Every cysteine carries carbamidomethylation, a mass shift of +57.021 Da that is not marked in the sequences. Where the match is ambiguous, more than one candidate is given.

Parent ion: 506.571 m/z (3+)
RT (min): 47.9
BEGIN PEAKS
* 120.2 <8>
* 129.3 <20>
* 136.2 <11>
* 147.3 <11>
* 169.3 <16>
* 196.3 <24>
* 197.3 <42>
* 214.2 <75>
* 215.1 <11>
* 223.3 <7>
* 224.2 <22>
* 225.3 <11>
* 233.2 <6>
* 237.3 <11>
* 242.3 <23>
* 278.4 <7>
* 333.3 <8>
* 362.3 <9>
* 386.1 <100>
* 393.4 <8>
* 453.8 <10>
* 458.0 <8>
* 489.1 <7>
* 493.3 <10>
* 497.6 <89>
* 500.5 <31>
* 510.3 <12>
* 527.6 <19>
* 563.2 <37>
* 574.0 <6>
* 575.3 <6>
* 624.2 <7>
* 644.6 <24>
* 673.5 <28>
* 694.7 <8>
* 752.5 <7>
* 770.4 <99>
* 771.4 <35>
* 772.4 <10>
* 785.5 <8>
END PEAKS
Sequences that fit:
#1 NRDSTSSPGWGTPR (probable, 90%)
Modifications: none
Formula: C62H96N22O23
Monoisotopic mass: 1516.7019 Da
Backbone bonds with an ion: 5 of 13
Residues whose order the peaks leave open: N1-R2, D3-S4, G9-R14
Fragment assignments:
mz,ion
136.2,b(2)++
237.3,b(4)++
386.1,b(3) or y(7)++
500.5,precursor-H2O+++
574.0,b(5)
673.5,y(6)
770.4,y(7)
771.4,y(7) isotope

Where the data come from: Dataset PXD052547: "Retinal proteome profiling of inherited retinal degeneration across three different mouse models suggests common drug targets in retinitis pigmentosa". Origin (species): Mus musculus. The study profiles the retinal proteome of three inherited retinal degeneration mouse models (rd10, RhoP23H/WT and Rpe65 knockout) against age- and sex-matched wild-type mice to find shared disease pathways and drug targets in retinitis pigmentosa. Cohorts were raised at two institutions and measured in three facilities with data-dependent or data-independent acquisition. The runs here are P23H heterozygous retinas from one data-dependent acquisition cohort. Sample details: material: retina; genotype: RhoP23H/WT heterozygous; health: retinitis pigmentosa model (autosomal dominant). Proteolytic enzyme: trypsin. The spectra come from Orbitrap Fusion Lumos, and fragmentation was by HCD. The fragment scans are low resolution (about ±0.5 m/z).